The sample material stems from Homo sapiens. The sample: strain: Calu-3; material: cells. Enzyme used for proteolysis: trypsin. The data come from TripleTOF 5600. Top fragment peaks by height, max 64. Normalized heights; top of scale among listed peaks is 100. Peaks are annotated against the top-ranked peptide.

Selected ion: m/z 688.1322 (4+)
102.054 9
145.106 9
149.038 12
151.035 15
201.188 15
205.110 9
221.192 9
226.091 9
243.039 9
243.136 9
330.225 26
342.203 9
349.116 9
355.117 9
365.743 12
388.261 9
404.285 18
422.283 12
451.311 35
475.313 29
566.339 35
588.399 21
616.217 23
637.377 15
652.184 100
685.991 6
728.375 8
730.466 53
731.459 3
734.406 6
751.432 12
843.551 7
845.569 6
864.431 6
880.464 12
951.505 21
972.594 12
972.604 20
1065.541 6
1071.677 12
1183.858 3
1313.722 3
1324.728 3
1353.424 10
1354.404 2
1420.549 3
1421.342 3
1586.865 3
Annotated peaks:
- b(5), 730.466
- y(1), 451.311
- y(2), 566.339
- b(2), 475.313
- b(3), 588.399
- y(6), 951.505
- b(7), 972.604
- b(1), 404.285
- y(3), 637.377
- y(4), 751.432
- y(5), 880.464
- b(8), 1071.677
- immonium E, 102.054
- internal LEV, 342.203
- b(6), 843.551
- y(4)-NH3, 734.406
Ranking:
1. (+304.21)-VAIAALEVLEEENLAENADK(+304.21) [99%]
Mods: an iTRAQ 8-plex tag on the N-terminus and an iTRAQ 8-plex tag on K20
Molecular formula: C106[13C]14H201N29[15N]2O41
Calculated mass: 2748.5007 Da
Mass error: -0.4 ppm
Explained intensity: 46%
Bond coverage: 13 of 19
Species: Homo sapiens